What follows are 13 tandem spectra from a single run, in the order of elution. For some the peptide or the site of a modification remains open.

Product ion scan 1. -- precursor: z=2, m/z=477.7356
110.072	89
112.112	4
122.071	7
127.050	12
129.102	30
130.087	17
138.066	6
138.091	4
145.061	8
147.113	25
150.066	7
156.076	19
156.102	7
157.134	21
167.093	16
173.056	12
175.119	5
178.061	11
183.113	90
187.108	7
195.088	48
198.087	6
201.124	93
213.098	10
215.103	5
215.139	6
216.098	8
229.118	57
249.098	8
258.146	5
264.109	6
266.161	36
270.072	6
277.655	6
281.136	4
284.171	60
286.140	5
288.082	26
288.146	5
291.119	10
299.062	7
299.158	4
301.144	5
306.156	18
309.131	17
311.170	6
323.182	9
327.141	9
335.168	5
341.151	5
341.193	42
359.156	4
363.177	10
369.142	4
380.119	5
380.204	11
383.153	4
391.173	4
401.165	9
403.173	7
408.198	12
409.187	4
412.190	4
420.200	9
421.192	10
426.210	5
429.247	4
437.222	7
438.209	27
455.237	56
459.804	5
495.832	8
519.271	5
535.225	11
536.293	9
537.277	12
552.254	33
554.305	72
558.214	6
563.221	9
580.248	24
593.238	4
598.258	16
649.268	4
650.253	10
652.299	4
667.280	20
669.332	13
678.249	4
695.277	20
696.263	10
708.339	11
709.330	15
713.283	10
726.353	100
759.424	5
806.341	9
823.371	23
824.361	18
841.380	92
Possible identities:
- LDGDVNGHK (confidence 99%)
Mass error: -0.0 ppm; Cleavages seen: 8 of 8; From protein: Green fluorescent protein (GFP, P42212); Protein positions: 18-26; Species: Aequorea victoria
Explained peaks: H immonium 110.07, y1-H2O 129.10, y1-NH3 130.09, int DG-CO 145.06, y1 147.11, int GH-CO 167.09, int DG 173.06, int DV-CO 187.11, int GH 195.09, a2 201.12, int DV 215.10, b2 229.12, a3 258.15, y2-H2O 266.16, y5++ 277.66, y2 284.17, b3 286.14, int DGD 288.08, int NGH 309.13, y3-H2O 323.18, y6++ 335.17, y3 341.19, b4-H2O 383.15, b4 401.17, int VNGH 408.20, y8-H2O++ 412.19, y8++ 421.19, y4-H2O 437.22, y4-NH3 438.21, y4 455.24, y5-NH3 537.28, y5 554.31, y6-NH3 652.30, y6 669.33, y7-H2O 708.34, y7-NH3 709.33, y7 726.35, y8-H2O 823.37, y8-NH3 824.36, y8 841.38

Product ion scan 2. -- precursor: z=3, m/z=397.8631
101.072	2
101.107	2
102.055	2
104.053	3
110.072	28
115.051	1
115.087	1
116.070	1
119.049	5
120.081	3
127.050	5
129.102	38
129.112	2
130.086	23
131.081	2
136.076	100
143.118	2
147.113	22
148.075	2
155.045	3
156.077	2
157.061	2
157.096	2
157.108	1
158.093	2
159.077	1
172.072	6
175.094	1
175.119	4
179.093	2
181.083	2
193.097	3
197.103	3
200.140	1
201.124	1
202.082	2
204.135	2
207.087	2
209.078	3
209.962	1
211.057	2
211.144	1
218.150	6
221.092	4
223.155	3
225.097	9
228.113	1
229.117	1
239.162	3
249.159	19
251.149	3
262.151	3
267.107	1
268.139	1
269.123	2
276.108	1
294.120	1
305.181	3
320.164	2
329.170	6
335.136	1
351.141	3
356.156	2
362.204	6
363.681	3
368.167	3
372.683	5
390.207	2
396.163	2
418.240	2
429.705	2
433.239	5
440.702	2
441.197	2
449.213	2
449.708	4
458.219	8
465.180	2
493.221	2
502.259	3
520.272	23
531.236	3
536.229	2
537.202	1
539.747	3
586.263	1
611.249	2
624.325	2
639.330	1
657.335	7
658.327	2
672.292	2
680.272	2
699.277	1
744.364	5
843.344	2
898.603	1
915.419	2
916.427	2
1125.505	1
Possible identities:
- LYGNSHSAGSAK (confidence 99%)
Mass error: -0.4 ppm; Cleavages seen: 11 of 11
Explained peaks: K immonium 101.11, H immonium 110.07, y1-H2O 129.10, y1-NH3 130.09, int SA-CO 131.08, Y immonium 136.08, y1 147.11, int SA 159.08, int GN 172.07, int YG-CO 193.10, int SH-CO 197.10, y2-H2O 200.14, y2-NH3 201.12, int NS 202.08, int SH-H2O 207.09, y2 218.15, int YG 221.09, int SH 225.10, a2 249.16, y3 305.18, y7-H2O++ 320.16, y7++ 329.17, int YGN 335.14, y4 362.20, y8-H2O++ 363.68, y8++ 372.68, int GNSH 396.16, y9++ 429.71, y5 433.24, y10-H2O++ 449.21, y10-NH3++ 449.71, y10++ 458.22, y6-H2O 502.26, y6 520.27, y11-NH3++ 531.24, y11++ 539.75, y7-H2O 639.33, y7 657.34, y8 744.36, y10 915.42, y10 iso1 916.43

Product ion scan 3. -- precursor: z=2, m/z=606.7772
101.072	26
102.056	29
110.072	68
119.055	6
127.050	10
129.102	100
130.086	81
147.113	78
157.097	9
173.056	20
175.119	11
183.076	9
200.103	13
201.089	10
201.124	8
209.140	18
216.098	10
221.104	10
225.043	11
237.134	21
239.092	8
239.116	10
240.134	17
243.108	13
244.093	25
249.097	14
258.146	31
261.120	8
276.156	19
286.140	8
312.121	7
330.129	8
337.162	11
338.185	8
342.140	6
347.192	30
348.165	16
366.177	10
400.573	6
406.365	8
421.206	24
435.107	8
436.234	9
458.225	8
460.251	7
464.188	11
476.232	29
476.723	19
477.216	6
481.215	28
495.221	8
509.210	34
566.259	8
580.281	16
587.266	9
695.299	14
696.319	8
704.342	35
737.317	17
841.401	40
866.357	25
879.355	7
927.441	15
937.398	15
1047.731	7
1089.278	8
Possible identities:
- GDAQHVEEAEK (confidence 99%)
Mass error: -1.6 ppm; Cleavages seen: 8 of 10
Explained peaks: Q immonium 101.07, E immonium 102.06, H immonium 110.07, y1-H2O 129.10, y1-NH3 130.09, y1 147.11, b2 173.06, int EA-H2O 183.08, int AQ 200.10, int EA 201.09, int HV-CO 209.14, a3 216.10, int HV 237.13, b3 244.09, y2-H2O 258.15, y2 276.16, int EEA-H2O 312.12, int EEA 330.13, int AQH 337.16, y3 347.19, int HVE-H2O 348.17, int HVE 366.18, y7++ 421.21, y4-H2O 458.23, y4 476.23, y8-NH3++ 476.72, a5 481.22, int HVEE 495.22, b5 509.21, y5-H2O 587.27, y6 704.34, b7 737.32, y7 841.40, b8 866.36, b9 937.40

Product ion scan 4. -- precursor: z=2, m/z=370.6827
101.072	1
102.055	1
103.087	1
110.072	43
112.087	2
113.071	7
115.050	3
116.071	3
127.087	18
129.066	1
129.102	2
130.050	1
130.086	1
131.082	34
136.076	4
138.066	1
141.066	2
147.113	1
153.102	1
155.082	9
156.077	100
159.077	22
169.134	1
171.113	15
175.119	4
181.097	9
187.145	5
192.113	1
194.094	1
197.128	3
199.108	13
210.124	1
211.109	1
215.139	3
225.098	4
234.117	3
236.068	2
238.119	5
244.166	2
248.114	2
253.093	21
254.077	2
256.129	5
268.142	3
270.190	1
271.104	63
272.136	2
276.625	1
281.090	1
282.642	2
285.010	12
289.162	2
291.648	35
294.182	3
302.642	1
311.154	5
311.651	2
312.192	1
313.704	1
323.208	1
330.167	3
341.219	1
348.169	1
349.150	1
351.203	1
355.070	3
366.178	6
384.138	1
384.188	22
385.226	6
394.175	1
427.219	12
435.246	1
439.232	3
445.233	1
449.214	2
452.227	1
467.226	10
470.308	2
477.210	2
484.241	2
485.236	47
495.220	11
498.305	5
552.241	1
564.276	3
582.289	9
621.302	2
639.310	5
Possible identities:
- TGPTLDH (confidence 99%)
Mass error: +1.1 ppm; Cleavages seen: 6 of 6
Explained peaks: H immonium 110.07, int GP-CO 127.09, a2 131.08, y1-H2O 138.07, b2-H2O 141.07, int GP 155.08, y1 156.08, b2 159.08, int PT-CO 171.11, int PT-H2O 181.10, int TL-CO 187.15, int TL-H2O 197.13, int PT 199.11, int TL 215.14, y4-H2O++ 234.12, b3-H2O 238.12, y2-H2O 253.09, b3 256.13, y2 271.10, y5-H2O++ 282.64, y5++ 291.65, int PTL-H2O 294.18, y6-H2O++ 311.15, int PTL 312.19, int TLD 330.17, y3-H2O 366.18, y3 384.19, int PTLD 427.22, y4-H2O 467.23, y4 485.24, y5-H2O 564.28, y5 582.29, y6-H2O 621.30, y6 639.31

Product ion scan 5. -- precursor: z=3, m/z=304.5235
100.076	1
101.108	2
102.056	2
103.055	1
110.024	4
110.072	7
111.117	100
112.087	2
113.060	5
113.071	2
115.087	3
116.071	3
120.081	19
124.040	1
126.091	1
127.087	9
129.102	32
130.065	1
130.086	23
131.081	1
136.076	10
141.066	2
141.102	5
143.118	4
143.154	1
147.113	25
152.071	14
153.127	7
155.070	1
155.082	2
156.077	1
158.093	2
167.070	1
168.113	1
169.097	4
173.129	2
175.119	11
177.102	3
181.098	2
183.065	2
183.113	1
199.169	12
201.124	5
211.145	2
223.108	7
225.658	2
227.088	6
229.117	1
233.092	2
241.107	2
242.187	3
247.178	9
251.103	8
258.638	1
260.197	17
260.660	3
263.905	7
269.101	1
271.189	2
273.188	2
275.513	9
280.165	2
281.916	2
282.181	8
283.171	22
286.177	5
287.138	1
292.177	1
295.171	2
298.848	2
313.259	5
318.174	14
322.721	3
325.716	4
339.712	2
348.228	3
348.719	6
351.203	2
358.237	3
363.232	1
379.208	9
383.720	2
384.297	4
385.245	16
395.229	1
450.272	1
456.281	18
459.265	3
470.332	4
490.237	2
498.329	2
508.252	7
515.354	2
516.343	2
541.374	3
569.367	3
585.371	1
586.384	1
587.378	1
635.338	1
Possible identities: no peptide assigned

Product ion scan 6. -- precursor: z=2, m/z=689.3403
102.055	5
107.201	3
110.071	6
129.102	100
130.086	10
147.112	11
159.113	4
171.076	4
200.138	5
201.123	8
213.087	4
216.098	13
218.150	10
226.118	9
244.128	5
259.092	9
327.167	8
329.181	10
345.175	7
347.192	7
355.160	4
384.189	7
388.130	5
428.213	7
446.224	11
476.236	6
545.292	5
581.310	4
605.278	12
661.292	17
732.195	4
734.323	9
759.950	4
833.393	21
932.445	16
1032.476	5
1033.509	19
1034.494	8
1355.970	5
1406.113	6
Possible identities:
- TDKTVVEEEEAK (confidence 99%)
Mass error: -0.8 ppm; Cleavages seen: 10 of 11
Explained peaks: E immonium 102.06, y1-H2O 129.10, y1-NH3 130.09, y1 147.11, y2-H2O 200.14, y2-NH3 201.12, y2 218.15, int DK 244.13, int EE 259.09, b3-H2O 327.17, y3-H2O 329.18, b3 345.18, y3 347.19, b4-H2O 428.21, b4 446.22, y4 476.24, b5 545.29, y10++ 581.31, y5 605.28, y6 734.32, y7 833.39, y8 932.45, y9 1033.51

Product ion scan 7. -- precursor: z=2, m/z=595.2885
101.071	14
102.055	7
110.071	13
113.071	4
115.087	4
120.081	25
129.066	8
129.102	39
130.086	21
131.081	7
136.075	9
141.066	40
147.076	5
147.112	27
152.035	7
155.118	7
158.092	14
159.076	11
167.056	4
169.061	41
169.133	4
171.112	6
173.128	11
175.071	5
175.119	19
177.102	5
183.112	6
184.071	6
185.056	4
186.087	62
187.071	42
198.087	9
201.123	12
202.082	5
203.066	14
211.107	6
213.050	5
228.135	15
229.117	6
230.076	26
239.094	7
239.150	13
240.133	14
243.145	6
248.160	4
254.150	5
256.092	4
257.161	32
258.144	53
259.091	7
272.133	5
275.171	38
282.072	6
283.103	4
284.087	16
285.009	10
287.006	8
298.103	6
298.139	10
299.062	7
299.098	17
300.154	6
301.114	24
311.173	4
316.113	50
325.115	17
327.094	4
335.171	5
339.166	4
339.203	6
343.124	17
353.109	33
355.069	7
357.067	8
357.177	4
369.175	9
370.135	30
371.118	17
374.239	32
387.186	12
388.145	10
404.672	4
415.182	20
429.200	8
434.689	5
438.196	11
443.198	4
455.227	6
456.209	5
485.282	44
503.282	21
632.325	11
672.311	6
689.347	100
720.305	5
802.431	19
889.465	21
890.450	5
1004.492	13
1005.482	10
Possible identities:
- ANDSIGEEVQK (confidence 99%)
Mass error: +0.2 ppm; Cleavages seen: 9 of 10
Explained peaks: Q immonium 101.07, E immonium 102.06, y1-H2O 129.10, y1-NH3 130.09, y1 147.11, a2 158.09, b2-NH3 169.06, b2 186.09, y2-H2O 257.16, y2-NH3 258.14, y2 275.17, b3-H2O 283.10, b3-NH3 284.09, int GEE-H2O 298.10, int IGE 300.15, b3 301.11, int GEE 316.11, int EVQ-H2O 339.17, int EVQ 357.18, b4-H2O 370.14, b4-NH3 371.12, y3 374.24, int SIGE 387.19, b4 388.15, int GEEV 415.18, int IGEE 429.20, y4 503.28, y5 632.33, y6 689.35, y7 802.43, y8 889.47, y9 1004.49

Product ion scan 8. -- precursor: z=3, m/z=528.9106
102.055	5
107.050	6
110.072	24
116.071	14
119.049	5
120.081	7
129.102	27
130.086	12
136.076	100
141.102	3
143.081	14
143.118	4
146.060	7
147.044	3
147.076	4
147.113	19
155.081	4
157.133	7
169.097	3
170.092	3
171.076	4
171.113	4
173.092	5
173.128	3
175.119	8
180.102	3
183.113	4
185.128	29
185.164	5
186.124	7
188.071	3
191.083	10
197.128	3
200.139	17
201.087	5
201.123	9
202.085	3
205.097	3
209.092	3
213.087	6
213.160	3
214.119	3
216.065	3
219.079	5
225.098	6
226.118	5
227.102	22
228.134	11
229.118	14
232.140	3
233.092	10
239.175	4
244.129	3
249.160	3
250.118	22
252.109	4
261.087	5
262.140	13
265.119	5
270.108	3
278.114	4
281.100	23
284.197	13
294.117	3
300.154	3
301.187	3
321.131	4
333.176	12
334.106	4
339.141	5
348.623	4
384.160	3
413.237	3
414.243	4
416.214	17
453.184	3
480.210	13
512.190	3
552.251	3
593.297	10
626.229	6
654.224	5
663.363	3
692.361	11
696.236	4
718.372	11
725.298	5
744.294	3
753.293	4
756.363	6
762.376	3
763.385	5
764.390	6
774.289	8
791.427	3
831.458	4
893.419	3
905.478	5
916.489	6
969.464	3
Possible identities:
- NYNSHNVYIM[Oxidation]ADK (confidence 99%)
Mass error: +3.9 ppm; Cleavages seen: 8 of 12; From protein: Green fluorescent protein (GFP, P42212); Protein positions: 144-156; Species: Aequorea victoria
Explained peaks: H immonium 110.07, y1-H2O 129.10, y1-NH3 130.09, Y immonium 136.08, y1 147.11, y2-H2O 244.13, a2 250.12, b2-NH3 261.09, y2 262.14, b2 278.11, int NSH-H2O 321.13, y3 333.18, int M[Oxidation]AD 334.11, int NSH 339.14, y4-CH4SO 416.21, int NSHN 453.18, y4 480.21, y5 593.30, y6-CH4SO 692.36, y6 756.36, y7-CH4SO 791.43, y8-CH4SO 905.48, y8 969.46

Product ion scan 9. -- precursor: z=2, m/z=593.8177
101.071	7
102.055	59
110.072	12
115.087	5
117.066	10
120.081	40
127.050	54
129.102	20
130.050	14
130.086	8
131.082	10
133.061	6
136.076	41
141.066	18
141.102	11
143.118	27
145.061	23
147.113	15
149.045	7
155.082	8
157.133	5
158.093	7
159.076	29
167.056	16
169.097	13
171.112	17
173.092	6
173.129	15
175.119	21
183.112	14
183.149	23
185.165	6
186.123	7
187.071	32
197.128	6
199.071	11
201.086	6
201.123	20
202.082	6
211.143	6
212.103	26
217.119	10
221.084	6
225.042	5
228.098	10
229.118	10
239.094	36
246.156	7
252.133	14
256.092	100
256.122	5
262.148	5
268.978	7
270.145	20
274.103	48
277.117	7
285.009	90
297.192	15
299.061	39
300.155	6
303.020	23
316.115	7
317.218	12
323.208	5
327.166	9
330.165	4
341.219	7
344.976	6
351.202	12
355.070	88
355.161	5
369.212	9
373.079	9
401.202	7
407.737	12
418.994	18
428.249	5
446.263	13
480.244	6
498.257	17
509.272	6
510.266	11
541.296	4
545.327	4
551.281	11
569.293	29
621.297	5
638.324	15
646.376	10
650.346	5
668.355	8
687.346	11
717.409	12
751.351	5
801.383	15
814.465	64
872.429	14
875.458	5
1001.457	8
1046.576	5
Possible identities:
- GSEVPATVEAVK (confidence 99%)
Mass error: -2.8 ppm; Cleavages seen: 9 of 11
Explained peaks: E immonium 102.06, a2 117.07, b2-H2O 127.05, y1-H2O 129.10, y1-NH3 130.09, b2 145.06, y1 147.11, int PAT-H2O 252.13, b3-H2O 256.09, int PAT 270.15, b3 274.10, int VEA 300.16, y3 317.22, int TVE 330.17, b4-H2O 355.16, int VPAT 369.21, int ATVE 401.20, y8++ 407.74, y4-H2O 428.25, y4 446.26, int PATVE 498.26, y5 545.33, int PATVEA 569.29, y6 646.38, y7 717.41, y8 814.47

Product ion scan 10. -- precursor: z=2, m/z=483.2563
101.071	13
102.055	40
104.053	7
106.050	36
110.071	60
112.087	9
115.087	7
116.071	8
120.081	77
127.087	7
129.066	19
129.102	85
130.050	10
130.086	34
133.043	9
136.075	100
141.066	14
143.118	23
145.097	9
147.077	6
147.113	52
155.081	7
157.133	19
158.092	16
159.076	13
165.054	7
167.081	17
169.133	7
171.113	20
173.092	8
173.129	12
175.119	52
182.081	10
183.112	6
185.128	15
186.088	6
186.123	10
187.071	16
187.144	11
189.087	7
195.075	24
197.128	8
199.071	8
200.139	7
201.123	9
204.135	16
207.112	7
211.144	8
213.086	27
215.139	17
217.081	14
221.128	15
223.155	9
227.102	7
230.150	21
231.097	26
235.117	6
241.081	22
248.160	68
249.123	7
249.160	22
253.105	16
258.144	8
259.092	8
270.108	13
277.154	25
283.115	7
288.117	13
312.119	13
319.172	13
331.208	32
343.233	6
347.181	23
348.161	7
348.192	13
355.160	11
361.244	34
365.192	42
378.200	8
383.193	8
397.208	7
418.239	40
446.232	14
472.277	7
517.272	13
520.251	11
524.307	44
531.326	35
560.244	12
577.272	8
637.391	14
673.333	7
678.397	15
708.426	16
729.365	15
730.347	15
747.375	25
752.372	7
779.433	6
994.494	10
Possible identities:
- ADTFIVSGR (confidence 90%)
Mass error: +0.3 ppm; Cleavages seen: 6 of 8
Explained peaks: R-NH3 immonium 112.09, F immonium 120.08, y1-NH3 158.09, a2 159.08, y1 175.12, b2 187.07, b3-H2O 270.11, b3 288.12, y3 319.17, y4 418.24, y5 531.33, y6 678.40, y7 779.43

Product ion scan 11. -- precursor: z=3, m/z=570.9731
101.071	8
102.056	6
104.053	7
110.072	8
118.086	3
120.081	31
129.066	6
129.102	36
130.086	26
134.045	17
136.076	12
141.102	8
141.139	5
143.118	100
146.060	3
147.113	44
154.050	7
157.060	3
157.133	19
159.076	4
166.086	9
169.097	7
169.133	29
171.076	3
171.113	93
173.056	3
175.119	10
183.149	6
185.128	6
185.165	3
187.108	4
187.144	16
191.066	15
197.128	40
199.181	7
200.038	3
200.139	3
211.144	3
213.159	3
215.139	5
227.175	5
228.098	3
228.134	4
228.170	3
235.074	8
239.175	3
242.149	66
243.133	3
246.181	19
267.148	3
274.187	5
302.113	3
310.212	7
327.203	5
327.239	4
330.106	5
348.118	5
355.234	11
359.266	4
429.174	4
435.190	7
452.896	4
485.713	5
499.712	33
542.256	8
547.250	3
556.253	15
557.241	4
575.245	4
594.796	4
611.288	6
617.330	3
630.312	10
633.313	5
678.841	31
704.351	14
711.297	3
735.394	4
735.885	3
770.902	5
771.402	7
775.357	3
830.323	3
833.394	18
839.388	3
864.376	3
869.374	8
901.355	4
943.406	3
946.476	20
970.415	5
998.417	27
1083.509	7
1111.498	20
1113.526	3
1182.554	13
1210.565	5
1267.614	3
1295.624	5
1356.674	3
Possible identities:
- AVALPAGGRGDEEELVK (confidence 99%)
Mass error: +1.6 ppm; Cleavages seen: 8 of 16; From protein: Oxygen-evolving enhancer protein 1-1, chloroplastic (PSBO1, P23321); Protein positions: 256-272; Species: Arabidopsis thaliana
Explained peaks: E immonium 102.06, y1-H2O 129.10, y1-NH3 130.09, a2 143.12, y1 147.11, b2 171.11, y2-H2O 228.17, b3 242.15, y2 246.18, a4 327.24, b4 355.23, y3 359.27, y11++ 594.80, y12++ 630.31, y13++ 678.84, y15++ 770.90, y15++ iso1 771.40, y13 1356.67

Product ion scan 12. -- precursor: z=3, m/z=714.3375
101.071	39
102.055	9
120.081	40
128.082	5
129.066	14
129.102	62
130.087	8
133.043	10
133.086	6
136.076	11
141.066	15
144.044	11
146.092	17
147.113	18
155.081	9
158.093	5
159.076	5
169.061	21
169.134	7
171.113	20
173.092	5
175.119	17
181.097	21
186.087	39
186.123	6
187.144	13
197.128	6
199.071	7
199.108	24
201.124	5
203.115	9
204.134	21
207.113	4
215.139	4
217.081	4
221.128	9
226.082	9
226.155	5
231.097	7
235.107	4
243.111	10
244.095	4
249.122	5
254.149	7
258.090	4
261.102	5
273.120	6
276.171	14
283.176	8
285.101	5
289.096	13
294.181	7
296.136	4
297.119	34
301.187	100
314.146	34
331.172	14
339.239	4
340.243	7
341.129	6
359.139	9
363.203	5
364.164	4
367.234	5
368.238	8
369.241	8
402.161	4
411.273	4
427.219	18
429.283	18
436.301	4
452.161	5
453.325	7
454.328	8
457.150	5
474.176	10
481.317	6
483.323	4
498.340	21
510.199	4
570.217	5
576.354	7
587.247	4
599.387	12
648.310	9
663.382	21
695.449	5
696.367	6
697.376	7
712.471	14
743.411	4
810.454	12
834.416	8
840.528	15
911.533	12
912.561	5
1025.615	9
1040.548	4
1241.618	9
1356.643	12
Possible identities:
- ANQC[Carbamidomethyl]PTIDGGSETFSFKPGK (confidence 99%)
Mass error: +0.5 ppm; Cleavages seen: 13 of 19; From protein: Oxygen-evolving enhancer protein 1-1, chloroplastic (PSBO1, P23321); Protein positions: 111-130; Species: Arabidopsis thaliana
Explained peaks: Q immonium 101.07, E immonium 102.06, F immonium 120.08, y1-H2O 129.10, y1-NH3 130.09, C(cam) immonium 133.04, y1 147.11, a2 158.09, b2-NH3 169.06, b2 186.09, y2-H2O 186.12, y2 204.13, y3-H2O 283.18, b3-H2O 296.14, b3-NH3 297.12, y3 301.19, b3 314.15, int C[Carbamidomethyl]PT-H2O 341.13, int C[Carbamidomethyl]PT 359.14, int SFK 363.20, y4-H2O 411.27, int PTID 427.22, y4 429.28, b4-NH3 457.15, b4 474.18, y5 576.35, y6 663.38, y7 810.45, y16++ 834.42, y9 1040.55, y12 1241.62, y13 1356.64

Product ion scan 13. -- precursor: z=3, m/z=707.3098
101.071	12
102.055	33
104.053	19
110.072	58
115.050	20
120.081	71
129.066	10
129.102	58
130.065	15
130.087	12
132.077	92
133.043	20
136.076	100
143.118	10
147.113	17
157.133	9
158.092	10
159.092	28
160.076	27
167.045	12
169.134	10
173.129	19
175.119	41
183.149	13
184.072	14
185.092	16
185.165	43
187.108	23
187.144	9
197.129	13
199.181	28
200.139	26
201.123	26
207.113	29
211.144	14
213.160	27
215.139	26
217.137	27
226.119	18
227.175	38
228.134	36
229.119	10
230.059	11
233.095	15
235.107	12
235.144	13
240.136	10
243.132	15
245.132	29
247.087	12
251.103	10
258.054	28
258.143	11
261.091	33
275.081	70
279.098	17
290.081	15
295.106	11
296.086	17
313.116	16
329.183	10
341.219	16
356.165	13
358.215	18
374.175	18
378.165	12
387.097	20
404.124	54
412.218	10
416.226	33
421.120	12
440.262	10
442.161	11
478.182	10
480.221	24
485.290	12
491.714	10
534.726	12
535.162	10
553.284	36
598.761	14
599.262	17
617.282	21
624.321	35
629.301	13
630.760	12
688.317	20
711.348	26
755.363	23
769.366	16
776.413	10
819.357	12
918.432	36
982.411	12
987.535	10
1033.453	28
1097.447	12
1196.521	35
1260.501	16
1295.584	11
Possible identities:
- NC[Carbamidomethyl]EMILVYDYMAHGTM[Oxidation]R (confidence 99%)
Mass error: +3.8 ppm; Cleavages seen: 11 of 16
Explained peaks: E immonium 102.06, M immonium 104.05, H immonium 110.07, C(cam) immonium 133.04, Y immonium 136.08, y1-NH3 158.09, y1 175.12, a2 247.09, b2-NH3 258.05, b2 275.08, int EMI-H2O 356.17, int MIL 358.22, int EMI 374.18, int VYD 378.17, b3-NH3 387.10, b3 404.12, y4-CH4SO 416.23, int C[Carbamidomethyl]EM 421.12, int YDY 442.16, y4 480.22, y8++ 491.71, b4 535.16, y5-CH4SO 553.28, y10-CH4SO++ 598.76, y5-H2O 599.26, y5 617.28, y6-CH4SO 624.32, y10++ 630.76, y6 688.32, y7-CH4SO 755.36, y7 819.36, y8 982.41, y9-CH4SO 1033.45, y9 1097.45, y10 1260.50, y11-CH4SO 1295.58

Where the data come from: Source organism: Arabidopsis thaliana. Conditions of this sample: genotype: FER-GFP transgenic; treatment: FER-GFP pull-down. Digestion: trypsin. The fragmentation method was HCD, and the measurements were made on Q Exactive Plus.